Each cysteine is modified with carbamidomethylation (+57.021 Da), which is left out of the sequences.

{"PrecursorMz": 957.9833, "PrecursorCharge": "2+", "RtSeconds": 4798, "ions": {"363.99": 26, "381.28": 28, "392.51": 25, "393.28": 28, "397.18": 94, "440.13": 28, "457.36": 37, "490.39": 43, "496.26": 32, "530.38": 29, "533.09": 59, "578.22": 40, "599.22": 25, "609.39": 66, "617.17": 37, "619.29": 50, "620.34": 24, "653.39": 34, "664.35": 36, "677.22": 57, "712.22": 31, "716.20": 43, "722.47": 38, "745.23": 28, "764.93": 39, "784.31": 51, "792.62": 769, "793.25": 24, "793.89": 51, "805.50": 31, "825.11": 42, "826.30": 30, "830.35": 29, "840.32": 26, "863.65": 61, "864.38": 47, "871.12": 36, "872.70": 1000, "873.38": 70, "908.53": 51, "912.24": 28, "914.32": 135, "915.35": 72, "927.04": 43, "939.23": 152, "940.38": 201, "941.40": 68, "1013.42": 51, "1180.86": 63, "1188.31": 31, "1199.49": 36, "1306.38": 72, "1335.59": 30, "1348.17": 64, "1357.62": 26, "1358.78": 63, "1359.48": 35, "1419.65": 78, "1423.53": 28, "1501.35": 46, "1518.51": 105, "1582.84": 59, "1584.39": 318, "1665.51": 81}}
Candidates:
  VACPQCNAEYLIVFPK[Label:13C(6)] (99%)
PTMs: a heavy SILAC label on K16
Calculated monoisotopic mass: 1913.9475 Da
Bonds covered: 11 of 15
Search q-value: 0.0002
Protein: E3 ubiquitin-protein ligase MARCHF5 (Marchf5, Q3KNM2)
Location: 63-78
Measured neutral mass: 1913.952 Da
Stretches of unproven order: P4-Q5, A8-Y10, P15-K16
Peak annotations: y3+ at 397.18 | y4+ at 496.26 | y5+ at 609.39 | b6+ at 716.20 | y6+ at 722.47 | y13++ at 792.62 | b7+ at 830.35 | y14++ at 872.70 | y15++ at 908.53 | y10+ at 1199.49 | b11+ at 1306.38 | y11+ at 1359.48 | b12+ at 1419.65 | b13+ at 1518.51 | y13+ at 1584.39 | b14+ at 1665.51

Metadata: Taxon: Mus musculus. Recorded for this sample: strain: TtT/GF; material: cultured cells; silac mix: vehicle (light) and SB431542 TGFβ receptor I inhibitor (heavy); fraction: fraction 11. Digestion protease: trypsin. The mass spectrometer used for acquisition was LTQ Orbitrap. MS2 resolution: low (0.5 m/z tolerance).